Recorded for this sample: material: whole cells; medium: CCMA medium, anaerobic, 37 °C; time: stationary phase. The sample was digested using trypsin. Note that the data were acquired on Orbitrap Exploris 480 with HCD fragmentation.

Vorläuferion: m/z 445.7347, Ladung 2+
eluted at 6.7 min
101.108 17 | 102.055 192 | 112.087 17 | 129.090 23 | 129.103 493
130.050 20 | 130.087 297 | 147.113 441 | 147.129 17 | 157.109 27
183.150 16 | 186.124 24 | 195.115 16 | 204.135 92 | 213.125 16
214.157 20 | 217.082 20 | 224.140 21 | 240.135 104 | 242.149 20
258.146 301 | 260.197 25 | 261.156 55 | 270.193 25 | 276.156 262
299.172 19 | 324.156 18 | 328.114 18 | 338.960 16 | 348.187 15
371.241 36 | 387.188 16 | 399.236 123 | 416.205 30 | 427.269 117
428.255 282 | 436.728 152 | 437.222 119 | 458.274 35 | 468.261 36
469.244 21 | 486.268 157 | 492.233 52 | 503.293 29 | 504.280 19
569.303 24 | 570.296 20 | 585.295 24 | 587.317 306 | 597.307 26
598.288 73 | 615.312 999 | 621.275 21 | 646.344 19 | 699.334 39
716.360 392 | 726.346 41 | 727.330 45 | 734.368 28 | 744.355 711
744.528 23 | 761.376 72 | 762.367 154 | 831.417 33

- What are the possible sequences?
  RLESEEK
Confidence in the match: confident, 99%

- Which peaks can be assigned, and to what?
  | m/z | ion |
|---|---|
| 147.113 | y1 |
| 276.156 | y2 |
| 492.233 | y4 |
| 621.275 | y5 |
| 270.193 | b2 |
| 399.236 | b3 |
| 486.268 | b4 |
| 615.312 | b5 |
| 744.355 | b6 |
| 129.103 | y1-18 |
| 130.087 | y1-17 |
| 258.146 | y2-18 |
| 387.188 | y3-18 |
| 468.261 | b4-18 |
| 469.244 | b4-17 |
| 597.307 | b5-18 |
| 598.288 | b5-17 |
| 726.346 | b6-18 |
| 727.330 | b6-17 |
| 371.241 | a3 |
| 458.274 | a4 |
| 587.317 | a5 |
| 716.360 | a6 |
| 436.728 | p-18^2+ |
| 437.222 | p-17^2+ |
| 217.082 | int ES |
| 101.108 | imm(K) |
| 102.055 | imm(E) |
| 112.087 | imm(R-17) |

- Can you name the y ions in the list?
  y1, y2, y4 and y5.

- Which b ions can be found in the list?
  b2, b3, b4, b5 and b6.